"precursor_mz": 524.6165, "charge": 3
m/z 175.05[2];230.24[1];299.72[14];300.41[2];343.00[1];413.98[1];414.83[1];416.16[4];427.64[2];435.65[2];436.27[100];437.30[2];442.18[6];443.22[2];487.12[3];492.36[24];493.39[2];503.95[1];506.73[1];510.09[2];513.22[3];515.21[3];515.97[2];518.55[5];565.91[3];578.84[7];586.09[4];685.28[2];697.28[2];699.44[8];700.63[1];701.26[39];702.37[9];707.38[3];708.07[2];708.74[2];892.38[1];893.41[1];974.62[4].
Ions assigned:
175.05 y_1
299.72 y_5²⁺
416.16 b_2
436.27 y_8²⁺
442.18 y_4
443.22 y_4 M+1
487.12 b_3
518.55 parent-H2O³⁺
565.91 b_9²⁺
578.84 y_11²⁺
699.44 b_12²⁺
701.26 b_5
702.37 b_5 M+1
Best candidate: [TMT6plex]-ADAVDTGDRPGLR, near certain
Calculated mass: 1570.8266 Da
Error: +0.7 ppm
Bonds covered: 6 of 12
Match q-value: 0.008
Protein match: 3',5'-cyclic-AMP phosphodiesterase 4A (Pde4a, O89084)
Location: 68-80
Neutral mass: 1570.828 Da

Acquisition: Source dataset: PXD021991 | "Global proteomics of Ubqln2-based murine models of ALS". Species in the dataset: Homo sapiens and Mus musculus. Recorded for this sample: material: hippocampus; tmt channels: Ubqln2 knockout and wild type littermates mixed; method: TMT10-plex SPS-MS3, Orbitrap Fusion; fraction: 6. The protein sample was treated with trypsin for digestion. Fragmentation type: CID. Fragment m/z values are accurate only to about 0.5.